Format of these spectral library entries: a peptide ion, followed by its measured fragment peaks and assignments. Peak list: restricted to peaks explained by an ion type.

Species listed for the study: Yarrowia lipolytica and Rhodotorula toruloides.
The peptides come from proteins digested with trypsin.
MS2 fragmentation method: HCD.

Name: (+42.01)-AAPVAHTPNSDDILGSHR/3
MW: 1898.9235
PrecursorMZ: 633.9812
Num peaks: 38
110.071 6 imm H
169.133 10 int PV-CO
175.118 14 y1
185.092 11 b2
197.128 5 int PV
239.112 8 int HT
268.165 6 int APV
282.145 6 b3
285.161 13 y5++
341.703 20 y6++
399.211 11 y3
456.231 82 y4
500.245 11 y9++
506.272 18 int PVAHT
569.315 75 y5
572.620 89 y16+++
596.300 26 y17+++
605.795 20 y11++
627.973 7 precursor-H2O+++
656.317 8 y12++
682.397 22 y6
690.355 13 b7
715.839 8 y13-H2O++
724.845 7 y13++
751.365 9 b15++
760.365 19 y14++
797.425 21 y7
800.901 5 y15-H2O++
809.897 13 y15++
849.421 31 y16-H2O++
858.427 100 y16++
893.943 14 y17++
901.450 9 b9
912.453 20 y8
999.491 13 y9
1113.527 7 y10
1210.581 27 y11
1218.541 29 b12
Posterior probability: 0.99

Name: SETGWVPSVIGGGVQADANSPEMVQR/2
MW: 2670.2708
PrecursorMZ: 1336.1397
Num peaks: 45
159.090 3 imm W
175.118 5 y1
244.106 3 int GW
266.148 2 int VPS-H2O
284.159 4 int VPS
303.176 7 y2
345.154 8 int TGW
357.139 4 b4-H2O
375.149 3 b4
397.243 2 int PSVI
402.244 4 y3
444.223 5 int TGWV
533.236 9 a5
543.220 17 b5-H2O
561.230 18 b5
632.304 12 a6
642.287 22 b6-H2O
660.298 30 b6
759.381 19 y6
826.373 2 b8-H2O
844.383 3 b8
846.413 10 y7
864.920 2 y17++
925.440 6 b9-H2O
943.450 8 b9
960.454 7 y8
997.491 6 y20-H2O++
1006.497 100 y20++
1031.493 16 y9
1038.522 3 b10-H2O
1056.031 20 y21++
1113.555 2 b11
1146.520 10 y10
1177.583 2 y23++
1217.557 12 y11
1326.665 3 b14
1327.135 3 precursor-H2O++
1345.617 14 y12
1444.679 3 y13
1501.705 6 y14
1558.729 10 y15
1615.748 40 y16
1728.832 20 y17
1827.899 3 y18
1914.934 3 y19
Posterior probability: 0.99

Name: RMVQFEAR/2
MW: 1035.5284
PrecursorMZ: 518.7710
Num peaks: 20
112.086 5 imm R-NH3
120.081 5 imm F
157.107 7 y1-H2O
158.091 10 y1-NH3
175.118 31 y1
229.128 10 y2-NH3
246.155 95 y2
509.759 12 precursor-H2O++
510.257 99 precursor-NH3++
515.275 11 b4
634.350 4 a5
650.313 6 y5
662.342 10 b5
749.393 9 y6
763.387 17 a6
774.368 12 b6-NH3
791.386 100 b6
834.426 4 a7
862.423 22 b7
880.431 26 y7
Posterior probability: 0.99

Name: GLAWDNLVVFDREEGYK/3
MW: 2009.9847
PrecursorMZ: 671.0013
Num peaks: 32
120.080 3 imm F
129.101 2 y1-H2O
136.075 7 imm Y
143.117 44 a2
147.112 4 y1
159.091 12 imm W
171.112 20 b2
230.076 2 int DN
230.128 5 int AW-CO
242.149 8 b3
258.123 7 int AW
343.161 3 int DNL
367.197 3 y3
373.149 2 int AWD
522.241 2 y8++
571.778 6 y9++
590.621 3 y14+++
614.302 4 y15+++
621.310 9 y10++
665.001 9 precursor-H2O+++
677.854 6 y11++
734.875 20 y12++
781.383 5 y6
783.383 2 y13-H2O++
792.388 79 y13++
876.913 4 y14-NH3++
885.427 81 y14++
912.428 2 y15-NH3++
920.946 100 y15++
1043.478 8 y8
1142.545 11 y9
1241.615 8 y10
Posterior probability: 0.99